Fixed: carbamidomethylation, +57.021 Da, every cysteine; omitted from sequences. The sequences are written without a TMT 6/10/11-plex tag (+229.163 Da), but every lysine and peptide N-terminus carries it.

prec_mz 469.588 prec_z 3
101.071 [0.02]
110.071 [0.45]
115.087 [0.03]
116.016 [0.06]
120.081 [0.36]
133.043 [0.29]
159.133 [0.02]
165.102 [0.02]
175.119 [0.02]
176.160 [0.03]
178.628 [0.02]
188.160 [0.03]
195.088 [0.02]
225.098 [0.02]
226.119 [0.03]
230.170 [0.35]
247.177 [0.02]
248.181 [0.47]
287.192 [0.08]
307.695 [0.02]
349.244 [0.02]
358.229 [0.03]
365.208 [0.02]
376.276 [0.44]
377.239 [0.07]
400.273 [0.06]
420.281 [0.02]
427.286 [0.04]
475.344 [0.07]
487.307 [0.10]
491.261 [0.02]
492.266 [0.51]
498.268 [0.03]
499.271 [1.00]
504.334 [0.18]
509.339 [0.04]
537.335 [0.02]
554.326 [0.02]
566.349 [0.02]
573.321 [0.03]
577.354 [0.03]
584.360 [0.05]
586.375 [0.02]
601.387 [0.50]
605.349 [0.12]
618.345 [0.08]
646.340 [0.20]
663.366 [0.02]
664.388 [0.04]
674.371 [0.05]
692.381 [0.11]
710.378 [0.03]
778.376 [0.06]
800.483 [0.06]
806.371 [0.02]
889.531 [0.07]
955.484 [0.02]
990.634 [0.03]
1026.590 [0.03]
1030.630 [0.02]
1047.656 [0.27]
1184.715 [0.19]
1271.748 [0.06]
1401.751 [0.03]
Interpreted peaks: y1 at 376.276, y2 at 504.334, y3 at 601.387, b1 at 287.192, b3 at 499.271, b4 at 646.340, b5 at 806.371, y2-NH3 at 487.307, y3-NH3 at 584.360, a4 at 618.345, a5 at 778.376, int. PQ at 226.119, imm(Q) at 101.071, imm(F) at 120.081, imm(C(cam)) at 133.043, intact tag at 230.170
Sequences that fit:
- GPDFCPQK (99%)
Mods: only the fixed ones
Intensity explained: 52%
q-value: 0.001
Taxon: Homo sapiens
Stretches of unproven order: P2-D3

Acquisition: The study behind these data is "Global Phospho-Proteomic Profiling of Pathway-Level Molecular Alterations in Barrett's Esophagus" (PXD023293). In terms of species, the sample is from Homo sapiens. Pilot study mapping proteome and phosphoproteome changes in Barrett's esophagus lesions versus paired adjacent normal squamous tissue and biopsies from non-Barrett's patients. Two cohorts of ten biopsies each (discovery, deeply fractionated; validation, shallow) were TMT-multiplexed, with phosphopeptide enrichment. Recorded for this sample: material: esophageal biopsy; multiplexed: Barrett's esophagus, paired adjacent normal and non-Barrett's control biopsies. For digestion, trypsin was used. The measurements were made on Q Exactive HF-X. These are deconvoluted peaks, so an ion of higher charge, the precursor included, can appear at its 1+ m/z.